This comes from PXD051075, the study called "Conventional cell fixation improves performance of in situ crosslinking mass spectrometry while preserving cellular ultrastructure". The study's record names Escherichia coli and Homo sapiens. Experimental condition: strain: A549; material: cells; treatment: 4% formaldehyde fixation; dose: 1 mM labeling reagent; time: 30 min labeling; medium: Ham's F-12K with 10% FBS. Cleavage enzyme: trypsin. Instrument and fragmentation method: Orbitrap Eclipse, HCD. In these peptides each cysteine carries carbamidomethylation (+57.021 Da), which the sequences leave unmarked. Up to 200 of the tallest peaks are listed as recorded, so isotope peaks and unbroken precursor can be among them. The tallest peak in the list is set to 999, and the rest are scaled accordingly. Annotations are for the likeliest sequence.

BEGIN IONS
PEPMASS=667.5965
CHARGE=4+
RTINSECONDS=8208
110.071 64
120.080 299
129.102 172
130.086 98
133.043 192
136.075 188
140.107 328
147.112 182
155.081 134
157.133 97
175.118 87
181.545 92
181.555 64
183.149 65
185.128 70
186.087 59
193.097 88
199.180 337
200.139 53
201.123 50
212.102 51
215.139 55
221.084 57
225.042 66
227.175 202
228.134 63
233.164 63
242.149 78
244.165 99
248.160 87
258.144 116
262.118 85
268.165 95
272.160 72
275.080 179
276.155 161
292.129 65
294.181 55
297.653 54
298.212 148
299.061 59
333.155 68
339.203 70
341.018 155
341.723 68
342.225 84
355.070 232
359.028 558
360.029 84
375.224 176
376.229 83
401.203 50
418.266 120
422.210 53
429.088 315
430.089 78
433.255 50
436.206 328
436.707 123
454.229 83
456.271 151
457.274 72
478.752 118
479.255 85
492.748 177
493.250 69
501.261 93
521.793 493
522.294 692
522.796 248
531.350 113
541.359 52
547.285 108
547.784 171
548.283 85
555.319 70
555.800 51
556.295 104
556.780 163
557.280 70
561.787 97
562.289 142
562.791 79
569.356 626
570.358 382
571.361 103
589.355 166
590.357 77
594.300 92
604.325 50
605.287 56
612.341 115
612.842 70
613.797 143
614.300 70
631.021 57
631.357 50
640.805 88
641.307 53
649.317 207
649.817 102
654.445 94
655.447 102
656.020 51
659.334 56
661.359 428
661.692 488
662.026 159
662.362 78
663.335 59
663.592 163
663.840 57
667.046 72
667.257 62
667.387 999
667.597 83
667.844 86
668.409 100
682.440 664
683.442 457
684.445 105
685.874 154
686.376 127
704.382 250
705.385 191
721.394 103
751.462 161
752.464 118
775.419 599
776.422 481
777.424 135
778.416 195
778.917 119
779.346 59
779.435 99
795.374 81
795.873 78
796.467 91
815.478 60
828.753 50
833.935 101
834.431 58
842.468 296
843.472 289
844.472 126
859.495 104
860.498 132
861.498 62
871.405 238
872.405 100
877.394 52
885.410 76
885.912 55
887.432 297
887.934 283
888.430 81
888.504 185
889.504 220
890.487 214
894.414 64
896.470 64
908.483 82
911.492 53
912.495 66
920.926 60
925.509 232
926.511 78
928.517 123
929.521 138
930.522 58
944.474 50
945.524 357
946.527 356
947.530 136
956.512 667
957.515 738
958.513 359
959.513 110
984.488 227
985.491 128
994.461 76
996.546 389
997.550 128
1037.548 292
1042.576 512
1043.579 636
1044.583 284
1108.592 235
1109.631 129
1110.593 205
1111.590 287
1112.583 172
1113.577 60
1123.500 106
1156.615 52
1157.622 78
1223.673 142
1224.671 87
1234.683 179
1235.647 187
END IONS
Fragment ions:
ion	m/z
immonium H	110.071
immonium F	120.080
y1-H2O+	129.102
y1-NH3+	130.086
immonium Y	136.075
y1+	147.112
a1+	157.133
y4-NH3++	201.123
a2+	244.165
y2+	248.160
b2+	272.160
b5++	297.653
int. NAF	333.155
y4+	418.266
b7++	436.206
b7++ M+1	436.707
b8++	492.748
b8++ M+1	493.250
y5+	531.350
y10++	555.319
b9++	556.780
b9++ M+1	557.280
b5+	594.300
b10-NH3++	605.287
y11++	612.341
y11++ M+1	612.842
b10++	613.797
b10++ M+1	614.300
b11-NH3++	640.805
b11-NH3++ M+1	641.307
b11++	649.317
b11++ M+1	649.817
precursor-NH3++++	663.335
precursor-NH3++++ M+1	663.592
precursor-NH3++++ M+2	663.840
precursor++++	667.597
precursor++++ M+1	667.844
y12++	685.874
y12++ M+1	686.376
y13++	721.394
y14++	778.416
y14++ M+1	778.917
y7-NH3+	779.435
y7+	796.467
y15-NH3++	833.935
y15-NH3++ M+1	834.431
b7+	871.405
b7+ M+1	872.405
y8-NH3+	908.483
y8+	925.509
y8+ M+1	926.511
b8+	984.488
b8+ M+1	985.491
y9+	996.546
y9+ M+1	997.550
y18++	1037.548
y10+	1109.631
y11+	1223.673
y11+ M+1	1224.671
Top hit: K(+56.03)SNAHYNLQNAFNLAEQHLGLTK
Certainty: 70%
Other possibilities: (+56.03)-KSNAHYNLQNAFNLAEQHLGLTK 15%
The doubt is over which residue is modified.
Protein's organism: Homo sapiens
Measured neutral mass: 2666.357 Da